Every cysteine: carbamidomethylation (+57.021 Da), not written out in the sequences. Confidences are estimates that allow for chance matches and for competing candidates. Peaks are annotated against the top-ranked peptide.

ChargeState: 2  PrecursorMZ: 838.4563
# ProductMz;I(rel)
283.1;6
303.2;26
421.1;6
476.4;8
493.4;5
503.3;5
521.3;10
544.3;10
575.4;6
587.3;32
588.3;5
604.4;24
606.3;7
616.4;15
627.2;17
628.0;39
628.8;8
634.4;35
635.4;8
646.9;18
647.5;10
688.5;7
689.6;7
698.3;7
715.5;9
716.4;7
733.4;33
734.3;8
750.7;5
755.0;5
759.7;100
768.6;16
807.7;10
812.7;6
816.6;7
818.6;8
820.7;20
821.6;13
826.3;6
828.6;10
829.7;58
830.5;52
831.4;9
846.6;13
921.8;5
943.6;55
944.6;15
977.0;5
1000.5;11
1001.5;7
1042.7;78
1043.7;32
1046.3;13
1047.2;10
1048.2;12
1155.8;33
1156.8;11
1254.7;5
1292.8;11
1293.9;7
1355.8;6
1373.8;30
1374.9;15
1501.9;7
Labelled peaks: y2 +KR at 303.2; y5 +SVD at 604.4; y7 +PE at 830.5; y8 +L at 943.6; y9 +V at 1042.7; y10 +I at 1155.8; y11 +H at 1292.8; y11++ at 646.9; y13++ +PQ at 759.7; b5 at 521.3; b6 +I at 634.4; b8 +VL at 846.6; b13 at 1373.8; b14 +K at 1501.9; y13-H2O++ at 750.7; b5-H2O at 503.3; b6-H2O at 616.4; b8-H2O at 828.6; b13-H2O at 1355.8; a5 at 493.4; a6 at 606.3; a8 at 818.6; b7-H2O or y6-H2O at 715.5; y6 or b7 at 733.4; prec-H2O++ at 829.7; b6 M+1 at 635.4; y7 M+1 at 831.4; y8 M+1 at 944.6; y9 M+1 at 1043.7; y10 M+1 at 1156.8; y11 M+1 at 1293.9; b13 M+1 at 1374.9
Top hit: ASPQHIVLPESVDKR (very strong, 99%)
Mods: none; Molecular formula: C73H122N22O23; Monoisotopic mass: 1674.9053 Da; Precursor error: -4.3 ppm; Share of listed intensity explained: 69%; Species: Chlamydomonas reinhardtii; Observed mass: 1674.898 Da

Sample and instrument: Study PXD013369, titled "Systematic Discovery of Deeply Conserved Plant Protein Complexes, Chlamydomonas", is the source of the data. In terms of species, the sample is from Chlamydomonas reinhardtii. Co-fractionation mass spectrometry (CF-MS) of Chlamydomonas reinhardtii native protein extracts, used to find conserved plant protein complexes. Whole-organism extract of strain UTEX 90 was separated by size exclusion and by ion exchange chromatography. An attempted nuclear extract of the cell-wall-less strain UTEX 2337 was separated by size exclusion. Each fraction was analysed by LC-MS/MS. Sample details: run type: fraction series; strain: UTEX 2337 (cell wall-less); material: whole cells; extract: nuclear extract (CelLytic PN kit); method: size exclusion fractionation (BioSep-SEC-s4000), Orbitrap Fusion; fraction: 34. The proteins had been digested by trypsin. Fragments were measured at unit resolution, so match them within 0.5 m/z.